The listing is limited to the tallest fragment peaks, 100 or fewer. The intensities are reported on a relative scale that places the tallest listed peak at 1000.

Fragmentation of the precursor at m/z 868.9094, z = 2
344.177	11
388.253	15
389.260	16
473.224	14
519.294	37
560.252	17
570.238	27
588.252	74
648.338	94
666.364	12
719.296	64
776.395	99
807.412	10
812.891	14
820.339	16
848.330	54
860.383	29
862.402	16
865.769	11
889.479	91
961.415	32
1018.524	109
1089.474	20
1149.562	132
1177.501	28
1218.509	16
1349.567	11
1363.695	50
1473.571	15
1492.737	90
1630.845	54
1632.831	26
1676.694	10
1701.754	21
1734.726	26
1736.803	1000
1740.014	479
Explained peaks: precursor+ at 1736.803, y9+ at 1149.562, y8+ at 1018.524, y6+ at 776.395, y5+ at 648.338, y7+ at 889.479, y11+ at 1492.737, b4+ at 588.252, b5+ at 719.296, b6+ at 848.330, y10+ at 1363.695, y4+ at 519.294, b7+ at 961.415, b4-H2O+ at 570.238, b8+ at 1089.474, a4+ at 560.252, b9+ at 1218.509, a6+ at 820.339, y3+ at 388.253, int. EEK(hib) at 473.224, b10+ at 1349.567
Peptide: DEEK(hib)MELQEMQLK
How sure: 90%
Modifications: hydroxyisobutyrylation on K4
Calculated mass: 1735.8008 Da
Matched intensity: 73%
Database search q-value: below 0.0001
Taxon: Mus musculus

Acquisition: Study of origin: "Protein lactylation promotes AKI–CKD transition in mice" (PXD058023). The biological material was derived from Mus musculus. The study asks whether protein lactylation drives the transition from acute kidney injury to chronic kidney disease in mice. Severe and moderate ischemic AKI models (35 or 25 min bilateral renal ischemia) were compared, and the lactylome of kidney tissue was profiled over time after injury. Recorded for this sample: material: kidney. Proteolytic enzyme: trypsin. Source instrument: timsTOF Pro. The software merged each recognised isotope cluster into one peak at charge 1.